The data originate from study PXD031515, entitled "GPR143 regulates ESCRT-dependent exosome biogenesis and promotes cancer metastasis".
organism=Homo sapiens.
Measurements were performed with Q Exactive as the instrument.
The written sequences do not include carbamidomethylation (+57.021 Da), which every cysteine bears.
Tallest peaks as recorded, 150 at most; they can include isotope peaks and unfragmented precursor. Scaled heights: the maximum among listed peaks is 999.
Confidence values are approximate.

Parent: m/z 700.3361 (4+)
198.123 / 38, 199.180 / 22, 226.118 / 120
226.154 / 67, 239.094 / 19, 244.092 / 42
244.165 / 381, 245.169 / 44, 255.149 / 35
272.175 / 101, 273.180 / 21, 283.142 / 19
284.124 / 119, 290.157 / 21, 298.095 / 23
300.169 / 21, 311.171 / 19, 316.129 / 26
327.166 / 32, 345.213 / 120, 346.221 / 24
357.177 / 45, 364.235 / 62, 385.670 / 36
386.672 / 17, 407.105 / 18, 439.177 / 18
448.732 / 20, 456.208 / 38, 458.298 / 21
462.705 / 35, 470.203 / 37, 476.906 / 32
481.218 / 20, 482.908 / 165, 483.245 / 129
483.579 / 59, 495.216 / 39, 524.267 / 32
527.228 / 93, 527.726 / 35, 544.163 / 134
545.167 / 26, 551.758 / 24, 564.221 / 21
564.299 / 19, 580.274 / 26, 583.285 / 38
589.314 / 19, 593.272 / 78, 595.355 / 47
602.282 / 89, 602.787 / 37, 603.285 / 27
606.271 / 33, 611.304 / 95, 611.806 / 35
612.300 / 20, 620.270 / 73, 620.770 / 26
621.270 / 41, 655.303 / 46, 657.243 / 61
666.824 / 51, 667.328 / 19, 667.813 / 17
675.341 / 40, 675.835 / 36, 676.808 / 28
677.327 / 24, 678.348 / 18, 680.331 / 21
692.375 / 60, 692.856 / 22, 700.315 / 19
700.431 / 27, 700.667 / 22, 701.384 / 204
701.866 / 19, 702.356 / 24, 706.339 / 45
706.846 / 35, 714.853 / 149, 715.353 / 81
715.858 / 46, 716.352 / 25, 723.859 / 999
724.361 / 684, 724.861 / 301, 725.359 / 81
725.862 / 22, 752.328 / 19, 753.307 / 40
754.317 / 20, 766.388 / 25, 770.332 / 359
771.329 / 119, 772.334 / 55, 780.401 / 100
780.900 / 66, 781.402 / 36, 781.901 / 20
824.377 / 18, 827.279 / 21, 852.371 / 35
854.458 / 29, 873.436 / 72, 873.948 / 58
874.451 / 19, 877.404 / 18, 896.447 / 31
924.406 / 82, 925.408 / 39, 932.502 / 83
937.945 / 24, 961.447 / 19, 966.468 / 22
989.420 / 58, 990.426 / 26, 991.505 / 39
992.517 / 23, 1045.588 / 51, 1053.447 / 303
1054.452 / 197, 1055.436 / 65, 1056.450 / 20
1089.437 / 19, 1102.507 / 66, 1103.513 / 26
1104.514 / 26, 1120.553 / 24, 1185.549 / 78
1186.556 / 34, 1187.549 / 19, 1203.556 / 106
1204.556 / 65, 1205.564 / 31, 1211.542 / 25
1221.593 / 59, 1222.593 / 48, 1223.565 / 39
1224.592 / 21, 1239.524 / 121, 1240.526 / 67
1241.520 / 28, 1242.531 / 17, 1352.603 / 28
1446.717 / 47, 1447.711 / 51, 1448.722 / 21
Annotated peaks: 244.165 y2 | 345.213 y3 | 458.298 y4 | 595.355 y5 | 854.458 y7 | 991.505 y8 | 1120.553 y9 | 1221.593 y10 | 611.304 y10^2 | 675.341 y11^2 | 1446.717 y12 | 723.859 y12^2 | 482.908 y12^3 | 780.401 y13^2 | 873.436 y14^2 | 937.945 y15^2 | 966.468 y16^2 | 364.235 b3 | 524.267 b4 | 655.303 b5 | 770.332 b6 | 385.670 b6^2 | 924.406 b8 | 462.705 b8^2 | 1053.447 b9 | 527.228 b9^2 | 1239.524 b10 | 620.270 b10^2 | 1352.603 b11 | 676.808 b11^2 | 1102.507 b18^2 | 226.154 y2-H2O | 666.824 y11-NH3^2 | 714.853 y12-H2O^2 | 752.328 b6-H2O | 667.813 b11-H2O^2 | 199.180 a2 | 1211.542 a10 | 198.123 PQ-CO internal | 226.118 PQ internal | 272.175 WL-CO internal | 284.124 PGE internal | 298.095 HC internal | 300.169 WL internal | 316.129 EW internal | 327.166 PQT internal | 407.105 CMD internal | 456.208 PQTE internal | 470.203 PGEW internal | 544.163 HCMD internal | 583.285 PGEWL internal | 593.272 PQTEH internal | 680.331 PGEWLP internal | 753.307 PQTEHC internal | 245.169 y2 13C | 273.180 WL-CO internal 13C | 346.221 y3 13C | 483.245 y12^3 13C | 483.579 y12^3 13C2 | 527.726 b9^2 13C | 545.167 HCMD internal 13C | 611.806 y10^2 13C | 612.300 y10^2 13C2 | 620.770 b10^2 13C | 667.328 y11-NH3^2 13C | 675.835 y11^2 13C | 715.353 y12-H2O^2 13C | 715.858 y12-H2O^2 13C2 | 716.352 y12-H2O^2 13C3 | 724.361 y12^2 13C | 724.861 y12^2 13C2 | 725.359 y12^2 13C3 | 754.317 PQTEHC internal 13C | 771.329 b6 13C | 772.334 b6 13C2 | 780.900 y13^2 13C | 781.402 y13^2 13C2 | 781.901 y13^2 13C3 | 873.948 y14^2 13C | 874.451 y14^2 13C2 | 925.408 b8 13C | 992.517 y8 13C | 1054.452 b9 13C | 1222.593 y10 13C | 1240.526 b10 13C | 1241.520 b10 13C2 | 1242.531 b10 13C3 | 1447.711 y12 13C | 1448.722 y12 13C2
Best match: ILHCMDPGEWLPQTEHCVHLTPK
Posterior probability: 0.99
Mods: only the fixed ones | Formula: C123H188N34O35S3 | Calculated monoisotopic mass: 2797.3138 Da | Mass error: +0.5 ppm | Share of listed intensity explained: 77% | From protein: tRNA (32-2'-O)-methyltransferase regulator THADA (THADA, Q6YHU6) | Location: 1610-1632 | Organism: Homo sapiens | Observed mass: 2797.315 Da